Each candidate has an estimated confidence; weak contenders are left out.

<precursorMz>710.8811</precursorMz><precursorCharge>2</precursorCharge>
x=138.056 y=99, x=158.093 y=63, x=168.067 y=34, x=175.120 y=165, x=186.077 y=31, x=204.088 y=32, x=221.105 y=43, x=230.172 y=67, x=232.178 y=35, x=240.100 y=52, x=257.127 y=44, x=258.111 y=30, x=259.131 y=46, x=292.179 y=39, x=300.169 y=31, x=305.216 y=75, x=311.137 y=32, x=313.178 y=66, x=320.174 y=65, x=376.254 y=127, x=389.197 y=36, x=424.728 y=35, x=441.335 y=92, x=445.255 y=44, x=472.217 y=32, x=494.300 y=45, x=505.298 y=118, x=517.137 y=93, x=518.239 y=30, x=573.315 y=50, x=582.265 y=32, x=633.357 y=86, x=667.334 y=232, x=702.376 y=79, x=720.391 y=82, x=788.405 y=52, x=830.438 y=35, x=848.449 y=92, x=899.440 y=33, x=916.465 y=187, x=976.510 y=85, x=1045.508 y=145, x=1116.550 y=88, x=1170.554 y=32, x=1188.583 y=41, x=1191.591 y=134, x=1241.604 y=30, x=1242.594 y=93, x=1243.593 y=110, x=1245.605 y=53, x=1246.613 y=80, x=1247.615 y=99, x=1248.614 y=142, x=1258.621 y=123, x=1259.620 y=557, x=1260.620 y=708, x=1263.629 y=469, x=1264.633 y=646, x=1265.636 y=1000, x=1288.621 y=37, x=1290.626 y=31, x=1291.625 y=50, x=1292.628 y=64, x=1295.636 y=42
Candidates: {"(+304.21)-AEQSQQQAAR": "99%"}
PTMs: a TMTpro tag on the N-terminus | Monoisotopic mass: 1419.7391 Da | Matched intensity: 20% | Bonds covered: 7 of 9 | Source protein: CAP-Gly domain-containing linker protein 1 (Clip1, Q922J3) | Location: 939-948 | Observed mass: 1419.748 Da | Order not fixed by the main ion series: Q7-A9
Peak annotations:
mz,ion
158.09,y1-NH3
175.12,y1
300.17,y3-NH3
305.22,cleaved tag
376.25,b1
445.26,y4
472.22,internal QSQQ
505.30,b2
573.32,y5
633.36,b3
720.39,b4
788.41,y7
830.44,b5-H2O
848.45,b5
899.44,y8-NH3
916.47,y8
976.51,b6
1045.51,y9

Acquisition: Species sampled: Mus musculus. The study examines how protein solubility changes in the mouse hippocampus during aging, profiling soluble and insoluble protein fractions. Samples from different ages and fractions were labelled with 18-plex TMT, pooled, and fractionated by basic pH reverse phase chromatography, so each run holds all conditions. Conditions of this sample: run type: fraction series; material: hippocampus; fraction: 15. The proteins had been digested by trypsin. Peptides were fragmented with HCD and the spectra were recorded on Orbitrap Exploris 480.